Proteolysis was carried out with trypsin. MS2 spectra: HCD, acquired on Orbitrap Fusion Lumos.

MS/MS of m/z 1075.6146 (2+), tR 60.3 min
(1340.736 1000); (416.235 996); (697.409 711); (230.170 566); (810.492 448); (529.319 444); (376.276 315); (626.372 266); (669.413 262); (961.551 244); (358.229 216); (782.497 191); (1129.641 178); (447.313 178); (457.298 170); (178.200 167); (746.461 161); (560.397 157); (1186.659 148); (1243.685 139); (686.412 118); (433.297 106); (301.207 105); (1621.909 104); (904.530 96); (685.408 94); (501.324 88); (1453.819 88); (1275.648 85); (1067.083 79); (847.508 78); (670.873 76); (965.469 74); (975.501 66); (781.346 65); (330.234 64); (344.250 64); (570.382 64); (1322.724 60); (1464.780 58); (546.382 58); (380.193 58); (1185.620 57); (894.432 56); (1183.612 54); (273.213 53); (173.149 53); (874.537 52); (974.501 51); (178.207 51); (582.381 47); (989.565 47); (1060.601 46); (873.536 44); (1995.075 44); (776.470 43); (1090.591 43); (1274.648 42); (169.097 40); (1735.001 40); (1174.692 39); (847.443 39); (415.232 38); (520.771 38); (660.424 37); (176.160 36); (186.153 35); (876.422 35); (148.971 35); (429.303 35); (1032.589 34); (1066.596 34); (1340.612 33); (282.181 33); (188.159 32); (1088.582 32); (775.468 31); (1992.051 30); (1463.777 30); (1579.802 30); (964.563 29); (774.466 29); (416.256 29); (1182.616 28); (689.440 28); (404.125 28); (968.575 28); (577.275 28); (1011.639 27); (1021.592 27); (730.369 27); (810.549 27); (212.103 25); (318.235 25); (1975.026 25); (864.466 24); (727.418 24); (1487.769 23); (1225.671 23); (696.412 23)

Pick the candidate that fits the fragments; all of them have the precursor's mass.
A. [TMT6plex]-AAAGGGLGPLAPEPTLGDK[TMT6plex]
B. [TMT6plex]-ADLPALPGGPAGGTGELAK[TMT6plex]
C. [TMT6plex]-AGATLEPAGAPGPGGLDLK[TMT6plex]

Pick B, [TMT6plex]-ADLPALPGGPAGGTGELAK[TMT6plex].

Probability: 99%
Ion assignments:
| m/z | ion |
|---|---|
| 376.276 | y1 |
| 447.313 | y2 |
| 560.397 | y3 |
| 689.440 | y4 |
| 746.461 | y5 |
| 847.508 | y6 |
| 904.530 | y7 |
| 961.551 | y8 |
| 1032.589 | y9 |
| 1129.641 | y10 |
| 1186.659 | y11 |
| 1243.685 | y12 |
| 1340.736 | y13 |
| 670.873 | y13^2+ |
| 1453.819 | y14 |
| 727.418 | y14^2+ |
| 1621.909 | y16 |
| 1735.001 | y17 |
| 301.207 | b1 |
| 416.235 | b2 |
| 529.319 | b3 |
| 626.372 | b4 |
| 697.409 | b5 |
| 810.492 | b6 |
| 964.563 | b8 |
| 1021.592 | b9 |
| 429.303 | y2-H2O |
| 1225.671 | y12-H2O |
| 1322.724 | y13-H2O |
| 273.213 | a1 |
| 501.324 | a3 |
| 669.413 | a5 |
| 782.497 | a6 |
| 169.097 | PA internal |
| 212.103 | PGG internal |
| 282.181 | LPA internal |
| 380.193 | PGGPA internal |
| 230.170 | intact tag |